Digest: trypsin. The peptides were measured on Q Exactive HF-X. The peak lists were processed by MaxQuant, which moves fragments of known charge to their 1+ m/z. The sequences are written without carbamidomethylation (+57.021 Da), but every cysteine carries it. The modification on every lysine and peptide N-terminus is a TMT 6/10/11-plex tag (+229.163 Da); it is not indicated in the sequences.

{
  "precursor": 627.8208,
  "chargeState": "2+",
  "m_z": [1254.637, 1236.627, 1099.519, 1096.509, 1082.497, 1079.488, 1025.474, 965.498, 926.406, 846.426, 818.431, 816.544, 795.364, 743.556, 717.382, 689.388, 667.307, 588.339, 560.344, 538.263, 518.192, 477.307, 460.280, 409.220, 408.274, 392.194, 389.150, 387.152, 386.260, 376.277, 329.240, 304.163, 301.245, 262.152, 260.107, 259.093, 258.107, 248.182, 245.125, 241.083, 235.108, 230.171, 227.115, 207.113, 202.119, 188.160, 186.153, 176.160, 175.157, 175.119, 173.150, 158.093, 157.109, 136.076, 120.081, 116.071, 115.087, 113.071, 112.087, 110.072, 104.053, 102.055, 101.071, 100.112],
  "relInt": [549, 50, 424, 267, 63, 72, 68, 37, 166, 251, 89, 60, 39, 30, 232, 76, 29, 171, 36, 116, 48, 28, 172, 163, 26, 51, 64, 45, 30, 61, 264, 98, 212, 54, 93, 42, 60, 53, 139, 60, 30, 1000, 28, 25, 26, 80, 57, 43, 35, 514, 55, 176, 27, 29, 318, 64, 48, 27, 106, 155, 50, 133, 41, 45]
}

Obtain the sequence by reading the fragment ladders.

The neutral mass is 1253.627 Da for the 2+ precursor at m/z 627.8208.

From the C-terminus, the y series, with water plus one proton (19.018) as its origin:
y1 175.119: +156.101 = R
y2 262.152: +87.033 = S
y3 409.220: +147.068 = F
y4 538.263: +129.043 = E
y5 667.307: +129.044 = E
y6 795.364: +128.057 = Q
y7 926.406: +131.042 = M
Intact peptide (MH+) less the final y ion: 328.23 = V with the terminal +229.16

Reading the b ions from the N-terminus, with a proton (1.007) as the start:
b1 329.240: +328.233 = V with the terminal +229.16
b2 460.280: +131.040 = M
b3 588.339: +128.059 = Q
b4 717.382: +129.043 = E
b5 846.426: +129.044 = E
From the last b ion up to MH+ less water: 390.20 = a gap (residues unknown)

The matched peptide reads VMQEEFSR and has a calculated mass of 1253.628 Da.

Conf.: secure, 99%
Peak identities:
m/z 101.071: Q immonium
m/z 102.055: E immonium
m/z 104.053: M immonium
m/z 112.087: R-NH3 immonium
m/z 120.081: F immonium
m/z 157.109: y1-H2O
m/z 158.093: y1-NH3
m/z 175.119: y1
m/z 207.113: internal FS-CO
m/z 230.171: cleaved tag
m/z 235.108: internal FS
m/z 241.083: internal EE-H2O
m/z 245.125: y2-NH3
m/z 258.107: internal QE
m/z 259.093: internal EE
m/z 260.107: internal MQ
m/z 262.152: y2
m/z 301.245: a1
m/z 329.240: b1
m/z 387.152: internal QEE
m/z 389.150: internal MQE
m/z 392.194: y3-NH3
m/z 409.220: y3
m/z 460.280: b2
m/z 518.192: internal MQEE
m/z 538.263: y4
m/z 560.344: a3
m/z 588.339: b3
m/z 667.307: y5
m/z 689.388: a4
m/z 717.382: b4
m/z 795.364: y6
m/z 818.431: a5
m/z 846.426: b5
m/z 926.406: y7
m/z 1254.637: prec